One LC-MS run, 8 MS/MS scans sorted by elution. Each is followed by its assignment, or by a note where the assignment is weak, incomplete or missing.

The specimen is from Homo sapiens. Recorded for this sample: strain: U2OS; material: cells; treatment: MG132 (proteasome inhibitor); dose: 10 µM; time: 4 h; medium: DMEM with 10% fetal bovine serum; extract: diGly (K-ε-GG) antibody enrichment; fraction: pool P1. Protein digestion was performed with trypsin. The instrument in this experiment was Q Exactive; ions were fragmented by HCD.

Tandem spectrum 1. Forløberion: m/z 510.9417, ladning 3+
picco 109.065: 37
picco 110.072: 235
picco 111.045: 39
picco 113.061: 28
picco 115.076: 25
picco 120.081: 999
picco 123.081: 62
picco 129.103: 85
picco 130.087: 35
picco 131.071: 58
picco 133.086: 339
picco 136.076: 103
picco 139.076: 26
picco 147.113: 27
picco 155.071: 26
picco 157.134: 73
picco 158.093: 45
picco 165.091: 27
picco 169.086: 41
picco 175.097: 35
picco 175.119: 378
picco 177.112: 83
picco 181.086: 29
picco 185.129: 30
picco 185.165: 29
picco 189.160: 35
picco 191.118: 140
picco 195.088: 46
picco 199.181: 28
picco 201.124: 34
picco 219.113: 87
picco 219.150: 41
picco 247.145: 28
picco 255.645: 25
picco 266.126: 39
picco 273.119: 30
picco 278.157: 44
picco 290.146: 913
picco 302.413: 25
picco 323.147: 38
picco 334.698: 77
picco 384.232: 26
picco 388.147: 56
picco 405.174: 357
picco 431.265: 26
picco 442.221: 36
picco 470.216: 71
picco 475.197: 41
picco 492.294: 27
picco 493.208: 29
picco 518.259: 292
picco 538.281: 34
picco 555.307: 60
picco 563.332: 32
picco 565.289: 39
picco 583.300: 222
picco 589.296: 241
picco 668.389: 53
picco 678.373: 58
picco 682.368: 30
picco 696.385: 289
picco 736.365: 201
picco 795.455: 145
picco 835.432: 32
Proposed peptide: AGHGFLLVFAIN[Deamidated]DR (prob. 99%)
Error: +2.7 ppm
Share of listed intensity explained: 77%
Precursor neutral mass: 1529.803 Da
Order taken from the database: A1-H3
Interpreted peaks: 175.119 [y1], 290.146 [y2], 405.174 [y3], 518.259 [y4], 589.296 [y5], 736.365 [y6], 835.432 [y7], 266.126 [b3], 323.147 [b4], 470.216 [b5], 583.300 [b6], 696.385 [b7], 795.455 [b8], 158.093 [y1-NH3], 273.119 [y2-NH3], 388.147 [y3-NH3], 565.289 [b6-H2O], 678.373 [b7-H2O], 442.221 [a5], 555.307 [a6], 668.389 [a7], 157.134 [internal AI-CO], 185.129 [internal AI], 191.118 [internal FA-CO], 195.088 [internal GH], 219.113 [internal FA], 219.150 [internal VF-CO], 247.145 [internal VF], 431.265 [internal GFLL], 110.072 [imm H], 120.081 [imm F]

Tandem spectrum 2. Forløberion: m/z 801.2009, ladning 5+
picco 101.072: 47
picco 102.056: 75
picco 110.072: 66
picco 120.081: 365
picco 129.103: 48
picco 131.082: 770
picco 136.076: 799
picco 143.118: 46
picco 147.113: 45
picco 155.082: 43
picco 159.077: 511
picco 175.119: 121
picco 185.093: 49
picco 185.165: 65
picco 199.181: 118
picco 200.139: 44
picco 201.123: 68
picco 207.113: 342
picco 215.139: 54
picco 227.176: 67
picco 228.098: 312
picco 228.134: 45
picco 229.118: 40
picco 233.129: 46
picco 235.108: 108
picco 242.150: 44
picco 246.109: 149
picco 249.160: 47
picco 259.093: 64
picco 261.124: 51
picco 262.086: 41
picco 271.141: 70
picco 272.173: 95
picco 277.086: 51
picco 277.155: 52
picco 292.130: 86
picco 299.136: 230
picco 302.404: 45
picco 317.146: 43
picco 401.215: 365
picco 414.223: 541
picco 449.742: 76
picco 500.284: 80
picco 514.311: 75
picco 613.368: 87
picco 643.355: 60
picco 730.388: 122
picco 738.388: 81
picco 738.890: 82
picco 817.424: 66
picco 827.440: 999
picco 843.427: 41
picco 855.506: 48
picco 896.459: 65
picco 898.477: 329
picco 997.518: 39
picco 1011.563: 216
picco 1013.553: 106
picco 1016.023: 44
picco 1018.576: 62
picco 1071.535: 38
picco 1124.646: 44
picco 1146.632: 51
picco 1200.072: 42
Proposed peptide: SASAPYLTNHLGHTLLN[Deamidated]LSGFNM[Oxidation]EEYLLAPSEK[GG]PR (prob. 45%) or SASAPYLTN[Deamidated]HLGHTLLNLSGFNM[Oxidation]EEYLLAPSEK[GG]PR (prob. 40%)
Precursor neutral mass: 4000.968 Da
Interpreted peaks for the leading candidate: 175.119 [y1], 272.173 [y2], 514.311 [y3], 643.355 [y4], 730.388 [y5], 827.440 [y6], 414.223 [y6 2+], 898.477 [y7], 449.742 [y7 2+], 1011.563 [y8], 1124.646 [y9], 159.077 [b2], 246.109 [b3], 317.146 [b4], 896.459 [b17 2+], 228.098 [b3-H2O], 299.136 [b4-H2O], 1016.023 [b20-H2O 2+], 131.082 [a2], 185.093 [internal PS], 199.181 [internal LL-CO], 201.123 [internal LS], 215.139 [internal LT], 227.176 [internal LL], 229.118 [internal LN[Deamidated]], 233.129 [internal PY-CO], 249.160 [internal YL-CO], 259.093 [internal EE], 261.124 [internal PY], 262.086 [internal NM[Oxidation]], 277.086 [internal M[Oxidation]E], 277.155 [internal YL], 292.130 [internal SGF], 102.056 [imm E], 110.072 [imm H], 120.081 [imm F], 136.076 [imm Y]

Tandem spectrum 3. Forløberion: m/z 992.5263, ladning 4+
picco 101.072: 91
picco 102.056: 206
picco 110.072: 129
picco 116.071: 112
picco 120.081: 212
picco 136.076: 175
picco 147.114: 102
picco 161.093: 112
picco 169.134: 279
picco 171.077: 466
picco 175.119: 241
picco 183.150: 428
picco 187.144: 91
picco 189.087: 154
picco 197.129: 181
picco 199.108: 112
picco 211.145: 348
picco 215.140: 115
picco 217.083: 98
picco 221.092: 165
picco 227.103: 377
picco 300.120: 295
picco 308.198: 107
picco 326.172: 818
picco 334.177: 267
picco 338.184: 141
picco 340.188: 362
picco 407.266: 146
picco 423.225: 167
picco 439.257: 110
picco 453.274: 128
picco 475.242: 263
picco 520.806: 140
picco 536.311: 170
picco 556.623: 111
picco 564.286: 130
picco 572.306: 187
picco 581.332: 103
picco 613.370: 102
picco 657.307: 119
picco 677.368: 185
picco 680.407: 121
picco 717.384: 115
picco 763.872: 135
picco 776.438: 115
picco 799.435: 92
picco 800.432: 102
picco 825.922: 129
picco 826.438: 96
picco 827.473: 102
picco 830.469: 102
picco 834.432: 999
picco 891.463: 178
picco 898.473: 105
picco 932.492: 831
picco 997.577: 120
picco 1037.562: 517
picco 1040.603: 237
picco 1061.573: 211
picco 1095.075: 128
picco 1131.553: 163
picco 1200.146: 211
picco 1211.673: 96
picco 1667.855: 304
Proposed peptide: STEPELIQVK[GG]SELPLDPLPVPTEEGNPLLK[GG]HYR (prob. 35%)
Precursor neutral mass: 3966.076 Da
Interpreted peaks: 175.119 [y1], 338.184 [y2], 475.242 [y3], 717.384 [y4], 830.469 [y5], 1040.603 [y7], 520.806 [y7 2+], 1211.673 [y9], 1667.855 [y13], 834.432 [y13 2+], 556.623 [y13 3+], 932.492 [y15 2+], 1037.562 [y17 2+], 1095.075 [y18 2+], 1200.146 [y20 2+], 800.432 [y20 3+], 189.087 [b2], 657.307 [b6], 825.922 [y13-NH3 2+], 171.077 [b2-H2O], 300.120 [b3-H2O], 161.093 [a2], 169.134 [internal PV-CO], 183.150 [internal LP-CO], 197.129 [internal PV], 199.108 [internal PT], 211.145 [internal LP], 217.083 [internal SE], 227.103 [internal EP], 308.198 [internal PLP], 326.172 [internal PLD], 340.188 [internal PEL], 407.266 [internal PLPV], 423.225 [internal PLDP], 439.257 [internal LPLD], 453.274 [internal PELI], 536.311 [internal PLDPL], 572.306 [internal K[GG]SEL], 581.332 [internal PELIQ], 101.072 [imm Q], 102.056 [imm E], 110.072 [imm H], 136.076 [imm Y]

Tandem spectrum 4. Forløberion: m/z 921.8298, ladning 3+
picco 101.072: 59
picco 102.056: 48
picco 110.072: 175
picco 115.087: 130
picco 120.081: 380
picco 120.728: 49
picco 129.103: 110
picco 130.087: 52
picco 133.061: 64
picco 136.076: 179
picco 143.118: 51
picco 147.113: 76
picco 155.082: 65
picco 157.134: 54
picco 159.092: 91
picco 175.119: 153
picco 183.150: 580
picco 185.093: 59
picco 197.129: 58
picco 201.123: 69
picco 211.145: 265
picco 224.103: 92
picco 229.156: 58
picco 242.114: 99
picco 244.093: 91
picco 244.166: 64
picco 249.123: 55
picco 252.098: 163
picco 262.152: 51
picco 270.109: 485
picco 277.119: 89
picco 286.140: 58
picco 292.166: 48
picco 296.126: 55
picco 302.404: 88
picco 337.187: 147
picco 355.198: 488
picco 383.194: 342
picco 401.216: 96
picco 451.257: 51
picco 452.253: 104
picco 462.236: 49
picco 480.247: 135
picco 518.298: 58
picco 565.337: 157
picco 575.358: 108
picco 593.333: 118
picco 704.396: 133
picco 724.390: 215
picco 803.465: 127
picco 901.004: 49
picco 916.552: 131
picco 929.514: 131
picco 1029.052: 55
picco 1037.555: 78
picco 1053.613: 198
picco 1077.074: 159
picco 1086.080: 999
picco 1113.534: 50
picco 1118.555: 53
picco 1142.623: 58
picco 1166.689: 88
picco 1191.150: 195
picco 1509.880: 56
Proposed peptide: N[Deamidated]GPLPIPSEGSGFTK[GG]LHLVESLLSR (prob. 90%)
Error: +2.6 ppm
Share of listed intensity explained: 74%
Precursor neutral mass: 2762.468 Da
Order taken from the database: N1-P3, S8-E9, S11-F13, T14-K15, S21-L23
Interpreted peaks: 175.119 [y1], 262.152 [y2], 575.358 [y5], 704.396 [y6], 803.465 [y7], 916.552 [y8], 1053.613 [y9], 1166.689 [y10], 1509.880 [y12], 901.004 [y15 2+], 929.514 [y16 2+], 1037.555 [y18 2+], 1086.080 [y19 2+], 1142.623 [y20 2+], 1191.150 [y21 2+], 270.109 [b3], 383.194 [b4], 480.247 [b5], 593.333 [b6], 518.298 [y9-H2O 2+], 1077.074 [y19-H2O 2+], 252.098 [b3-H2O], 462.236 [b5-H2O], 242.114 [a3], 355.198 [a4], 452.253 [a5], 565.337 [a6], 155.082 [internal GP], 183.150 [internal PL-CO], 185.093 [internal PS], 201.123 [internal SL], 211.145 [internal PL], 249.123 [internal FT], 102.056 [imm E], 110.072 [imm H], 120.081 [imm F]

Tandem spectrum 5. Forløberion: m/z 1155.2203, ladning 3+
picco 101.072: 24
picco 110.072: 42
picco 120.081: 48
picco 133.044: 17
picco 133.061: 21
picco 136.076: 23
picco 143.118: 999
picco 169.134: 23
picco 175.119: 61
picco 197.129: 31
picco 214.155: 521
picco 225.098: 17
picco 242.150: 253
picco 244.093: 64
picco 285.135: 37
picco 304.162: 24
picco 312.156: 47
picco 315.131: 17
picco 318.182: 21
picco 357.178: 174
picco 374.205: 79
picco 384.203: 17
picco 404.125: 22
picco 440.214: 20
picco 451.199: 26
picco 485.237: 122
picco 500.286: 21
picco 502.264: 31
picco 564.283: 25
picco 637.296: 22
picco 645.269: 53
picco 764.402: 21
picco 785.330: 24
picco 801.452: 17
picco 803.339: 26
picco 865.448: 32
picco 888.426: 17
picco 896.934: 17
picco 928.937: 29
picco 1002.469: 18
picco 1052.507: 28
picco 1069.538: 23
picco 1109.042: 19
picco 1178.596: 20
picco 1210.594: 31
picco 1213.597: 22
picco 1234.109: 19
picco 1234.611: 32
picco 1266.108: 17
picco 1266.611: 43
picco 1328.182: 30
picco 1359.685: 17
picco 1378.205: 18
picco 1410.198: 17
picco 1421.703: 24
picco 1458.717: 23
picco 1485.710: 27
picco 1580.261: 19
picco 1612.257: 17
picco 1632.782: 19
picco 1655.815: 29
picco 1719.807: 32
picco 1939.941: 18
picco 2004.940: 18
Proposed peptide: [Carbamidomethyl]-LADQC[Carbamidomethyl]TGLQGFLVFHSFGGGTGSGFTSLLM[Oxidation]ER (prob. 75%)
Precursor neutral mass: 3462.639 Da
Interpreted peaks: 175.119 [y1], 304.162 [y2], 451.199 [y3], 564.283 [y4], 764.402 [y6], 865.448 [y7], 1069.538 [y9], 1213.597 [y11], 1485.710 [y15], 1632.782 [y16], 1719.807 [y17], 928.937 [y18 2+], 1002.469 [y19 2+], 1210.594 [y23 2+], 1359.685 [y26 2+], 1410.198 [y27 2+], 242.150 [b2], 357.178 [b3], 485.237 [b4], 645.269 [b5], 803.339 [b7], 500.286 [y4-CH4SO], 801.452 [y7-CH4SO], 1052.507 [y9-NH3], 1421.703 [y15-CH4SO], 1655.815 [y17-CH4SO], 896.934 [y18-CH4SO 2+], 1939.941 [y19-CH4SO], 1178.596 [y23-CH4SO 2+], 1266.108 [y24-NH3 2+], 1378.205 [y27-CH4SO 2+], 785.330 [b7-H2O], 143.118 [a1], 214.155 [a2], 225.098 [internal HS], 244.093 [internal DQ], 285.135 [internal FH], 315.131 [internal ADQ], 318.182 [internal GFL], 384.203 [internal VFH], 404.125 [internal DQC[Carbamidomethyl]], 101.072 [imm Q], 110.072 [imm H], 120.081 [imm F], 133.044 [imm C(cam)], 1266.611 [y24-NH3 2+ iso1]

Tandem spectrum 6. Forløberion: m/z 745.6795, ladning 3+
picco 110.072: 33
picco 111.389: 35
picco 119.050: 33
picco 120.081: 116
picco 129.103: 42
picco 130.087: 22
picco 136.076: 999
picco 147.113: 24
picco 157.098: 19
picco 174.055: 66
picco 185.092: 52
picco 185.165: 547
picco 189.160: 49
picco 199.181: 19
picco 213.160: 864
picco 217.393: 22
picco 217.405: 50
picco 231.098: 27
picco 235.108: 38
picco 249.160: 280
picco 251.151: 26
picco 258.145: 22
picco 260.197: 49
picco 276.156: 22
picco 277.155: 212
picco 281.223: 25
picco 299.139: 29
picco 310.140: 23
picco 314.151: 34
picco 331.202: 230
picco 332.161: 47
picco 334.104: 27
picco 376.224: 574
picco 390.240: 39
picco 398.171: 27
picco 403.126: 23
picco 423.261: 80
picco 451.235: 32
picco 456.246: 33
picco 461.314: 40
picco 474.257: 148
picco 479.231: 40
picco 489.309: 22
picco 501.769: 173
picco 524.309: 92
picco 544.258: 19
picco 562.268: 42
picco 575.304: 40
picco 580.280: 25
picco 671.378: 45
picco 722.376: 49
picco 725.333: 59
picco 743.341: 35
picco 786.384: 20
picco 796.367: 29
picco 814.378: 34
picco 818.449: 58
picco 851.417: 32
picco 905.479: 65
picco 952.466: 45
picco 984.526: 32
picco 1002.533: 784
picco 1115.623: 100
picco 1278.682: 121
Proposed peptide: DW[Dioxidation]SFYLLYYTEFTPTEK (prob. 75%)
Precursor neutral mass: 2234.017 Da
Interpreted peaks: 147.113 [y1], 276.156 [y2], 474.257 [y4], 575.304 [y5], 722.376 [y6], 851.417 [y7], 952.466 [y8], 334.104 [b2], 129.103 [y1-H2O], 130.087 [y1-NH3], 258.145 [y2-H2O], 456.246 [y4-H2O], 403.126 [b3-H2O], 390.240 [internal YLL], 398.171 [internal SFY], 120.081 [imm F], 136.076 [imm Y]

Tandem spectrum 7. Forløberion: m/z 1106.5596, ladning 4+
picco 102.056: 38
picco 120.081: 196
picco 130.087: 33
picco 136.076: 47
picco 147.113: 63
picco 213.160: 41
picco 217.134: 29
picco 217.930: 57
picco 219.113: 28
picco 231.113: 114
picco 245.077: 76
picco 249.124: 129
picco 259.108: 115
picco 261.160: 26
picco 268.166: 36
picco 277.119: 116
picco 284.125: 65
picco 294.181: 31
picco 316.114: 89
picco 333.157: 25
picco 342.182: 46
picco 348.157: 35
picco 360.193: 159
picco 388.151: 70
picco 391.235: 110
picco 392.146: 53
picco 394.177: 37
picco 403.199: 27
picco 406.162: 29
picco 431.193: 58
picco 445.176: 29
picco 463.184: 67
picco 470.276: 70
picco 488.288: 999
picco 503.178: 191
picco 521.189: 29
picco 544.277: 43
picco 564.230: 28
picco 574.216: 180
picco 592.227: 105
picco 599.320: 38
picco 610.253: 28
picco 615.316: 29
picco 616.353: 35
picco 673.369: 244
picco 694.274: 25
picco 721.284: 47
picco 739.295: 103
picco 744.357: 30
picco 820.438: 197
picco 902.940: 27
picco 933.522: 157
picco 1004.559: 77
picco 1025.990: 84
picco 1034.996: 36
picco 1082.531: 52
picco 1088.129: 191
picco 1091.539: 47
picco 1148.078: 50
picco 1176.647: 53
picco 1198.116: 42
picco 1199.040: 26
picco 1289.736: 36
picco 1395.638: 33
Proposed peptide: EFEDAFPADFIAEGIDQ[Deamidated]TRGWFYTLLVLATALFGQPPFK picked at isotope +1 (prob. 50%) or EFEDAFPADFIAEGIDQTRGWFYTLLVLATALFGQPPFK picked at isotope +2 (prob. 35%)
The 1 Da shift has two readings: isotope or deamidation.
Precursor neutral mass: 4422.209 Da (M+1 peak)
Interpreted peaks for the leading candidate: 147.113 [y1], 294.181 [y2], 391.235 [y3], 488.288 [y4], 616.353 [y5], 673.369 [y6], 820.438 [y7], 933.522 [y8], 1004.559 [y9], 1176.647 [y11], 1289.736 [y12], 277.119 [b2], 406.162 [b3], 521.189 [b4], 592.227 [b5], 739.295 [b6], 1199.040 [b21 2+], 130.087 [y1-NH3], 470.276 [y4-H2O], 599.320 [y5-NH3], 259.108 [b2-H2O], 388.151 [b3-H2O], 503.178 [b4-H2O], 574.216 [b5-H2O], 721.284 [b6-H2O], 1395.638 [b24-H2O 2+], 102.056 [a1], 249.124 [a2], 564.230 [a5], 213.160 [internal LV], 219.113 [internal AF], 245.077 [internal ED], 261.160 [internal FI], 284.125 [internal PAD], 316.114 [internal EDA], 333.157 [internal FGQ], 342.182 [internal PPF], 392.146 [internal FED], 431.193 [internal DAFP], 463.184 [internal FEDA], 544.277 [internal PADFI], 615.316 [internal PADFIA], 120.081 [imm F], 136.076 [imm Y]

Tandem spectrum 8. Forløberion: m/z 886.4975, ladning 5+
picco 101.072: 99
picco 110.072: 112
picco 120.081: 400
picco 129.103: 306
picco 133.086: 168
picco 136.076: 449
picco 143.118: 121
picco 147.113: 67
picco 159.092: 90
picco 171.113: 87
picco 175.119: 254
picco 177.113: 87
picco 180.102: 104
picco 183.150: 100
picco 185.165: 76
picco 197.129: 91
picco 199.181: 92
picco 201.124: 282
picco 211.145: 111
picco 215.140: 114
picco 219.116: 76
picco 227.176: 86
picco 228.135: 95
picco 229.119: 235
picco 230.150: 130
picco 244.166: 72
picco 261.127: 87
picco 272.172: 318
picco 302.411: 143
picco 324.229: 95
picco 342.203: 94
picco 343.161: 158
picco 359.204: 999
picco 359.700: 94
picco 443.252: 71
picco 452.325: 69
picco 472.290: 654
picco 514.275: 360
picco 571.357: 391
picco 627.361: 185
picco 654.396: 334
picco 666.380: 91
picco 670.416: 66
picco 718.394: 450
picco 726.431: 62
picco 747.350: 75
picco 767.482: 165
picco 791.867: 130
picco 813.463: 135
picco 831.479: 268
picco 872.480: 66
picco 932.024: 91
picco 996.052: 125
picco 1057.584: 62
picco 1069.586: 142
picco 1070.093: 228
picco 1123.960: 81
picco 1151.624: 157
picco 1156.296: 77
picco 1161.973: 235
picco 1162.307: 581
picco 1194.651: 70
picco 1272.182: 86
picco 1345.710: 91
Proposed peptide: DIITKVANVELYYRAIQFYLEFKPLLLNDLLM[Oxidation]VLSPR picked at isotope +1 (prob. 85%)
Share of listed intensity explained: 77%
Precursor neutral mass: 4427.451 Da (M+1 peak)
Order taken from the database: D1-I2, K5-V6, A7-I16, Y19-E21, K23-D29
Interpreted peaks: 175.119 [y1], 272.172 [y2], 359.204 [y3], 472.290 [y4], 571.357 [y5], 718.394 [y6], 359.700 [y6 2+], 831.479 [y7], 229.119 [b2], 342.203 [b3], 443.252 [b4], 670.416 [b6], 932.024 [b16 2+], 996.052 [b17 2+], 1069.586 [b18 2+], 1272.182 [b21 2+], 1345.710 [b22 2+], 1161.973 [b29 3+], 228.135 [y4-NH3 2+], 654.396 [y6-CH4SO], 767.482 [y7-CH4SO], 813.463 [y7-H2O], 201.124 [a2], 143.118 [internal VA-CO], 171.113 [internal VA], 183.150 [internal PL-CO], 197.129 [internal IT-H2O], 199.181 [internal II-CO], 211.145 [internal PL], 215.140 [internal IT], 227.176 [internal II], 230.150 [internal TK], 261.127 [internal LM[Oxidation]], 324.229 [internal PLL], 343.161 [internal NVE], 452.325 [internal KPLL], 666.380 [internal PLLLND], 101.072 [imm Q], 120.081 [imm F], 136.076 [imm Y], 1070.093 [b18 2+ iso1], 1162.307 [b29 3+ iso1]